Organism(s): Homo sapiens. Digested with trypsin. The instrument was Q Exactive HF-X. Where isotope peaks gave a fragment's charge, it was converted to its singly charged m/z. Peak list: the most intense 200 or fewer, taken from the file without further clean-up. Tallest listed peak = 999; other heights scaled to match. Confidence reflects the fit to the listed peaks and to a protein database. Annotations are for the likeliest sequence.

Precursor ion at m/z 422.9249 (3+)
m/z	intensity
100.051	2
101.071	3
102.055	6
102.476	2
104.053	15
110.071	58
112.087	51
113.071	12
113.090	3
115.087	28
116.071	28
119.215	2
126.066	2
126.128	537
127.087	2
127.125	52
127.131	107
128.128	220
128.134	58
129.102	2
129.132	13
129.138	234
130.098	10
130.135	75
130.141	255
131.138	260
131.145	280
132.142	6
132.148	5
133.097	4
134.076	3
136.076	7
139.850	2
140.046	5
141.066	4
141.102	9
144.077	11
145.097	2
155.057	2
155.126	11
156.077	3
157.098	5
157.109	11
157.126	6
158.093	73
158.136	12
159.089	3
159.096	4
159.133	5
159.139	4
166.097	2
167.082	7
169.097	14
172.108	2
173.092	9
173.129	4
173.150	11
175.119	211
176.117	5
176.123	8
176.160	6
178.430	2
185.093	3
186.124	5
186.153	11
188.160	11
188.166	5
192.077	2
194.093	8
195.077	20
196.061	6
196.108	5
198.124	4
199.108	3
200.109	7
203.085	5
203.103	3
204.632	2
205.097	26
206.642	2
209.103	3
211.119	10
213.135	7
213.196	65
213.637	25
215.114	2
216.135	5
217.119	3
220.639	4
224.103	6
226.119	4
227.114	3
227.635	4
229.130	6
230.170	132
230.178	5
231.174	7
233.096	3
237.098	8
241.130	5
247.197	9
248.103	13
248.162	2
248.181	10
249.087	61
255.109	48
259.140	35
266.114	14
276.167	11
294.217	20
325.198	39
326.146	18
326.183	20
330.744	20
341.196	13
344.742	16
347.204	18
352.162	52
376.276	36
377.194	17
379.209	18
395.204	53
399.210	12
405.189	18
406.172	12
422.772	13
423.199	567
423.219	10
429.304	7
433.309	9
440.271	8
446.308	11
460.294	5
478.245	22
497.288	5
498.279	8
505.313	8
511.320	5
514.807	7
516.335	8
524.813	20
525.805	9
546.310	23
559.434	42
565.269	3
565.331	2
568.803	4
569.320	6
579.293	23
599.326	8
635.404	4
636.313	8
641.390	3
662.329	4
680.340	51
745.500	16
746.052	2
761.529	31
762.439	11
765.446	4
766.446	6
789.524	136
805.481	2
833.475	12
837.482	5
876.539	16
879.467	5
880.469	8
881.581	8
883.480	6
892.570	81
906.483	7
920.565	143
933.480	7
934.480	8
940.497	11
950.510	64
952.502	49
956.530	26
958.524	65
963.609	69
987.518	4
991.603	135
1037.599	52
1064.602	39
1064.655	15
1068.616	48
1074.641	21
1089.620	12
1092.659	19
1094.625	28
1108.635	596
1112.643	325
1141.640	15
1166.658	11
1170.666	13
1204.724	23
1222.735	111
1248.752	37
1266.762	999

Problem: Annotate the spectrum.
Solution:
y1	175.12
y2	276.17
y3	347.20
y4	478.25
y5	579.29
y6	680.34
b1^2	294.22
b2^2	344.74
b3	789.52
b4	920.57
b5	991.60
b6	1092.66
y1-H2O	157.11
y1-NH3	158.09
y2-NH3	259.14
y6-H2O	662.33
b6-H2O	1074.64
a1	559.43
a3	761.53
a4	892.57
a5	963.61
a6	1064.66
p	1266.76
imm M	104.05
imm R-NH3	112.09
tag ion	230.17
reporter	126.13
reporter	127.13
reporter	127.13
reporter	128.13
reporter	128.13
reporter	129.13
reporter	129.14
reporter	130.14
reporter	130.14
reporter	131.14
reporter	131.15
imm R-NH3 M+1	113.09
reporter M+1	132.14
reporter M+1	132.15
y1-NH3 M+1	159.10
y1 M+1	176.12
tag ion M+1	231.17

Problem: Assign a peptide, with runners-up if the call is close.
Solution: (tmt)-K(tmt)TTMATR
Est. probability: 0.99
Also possible: none close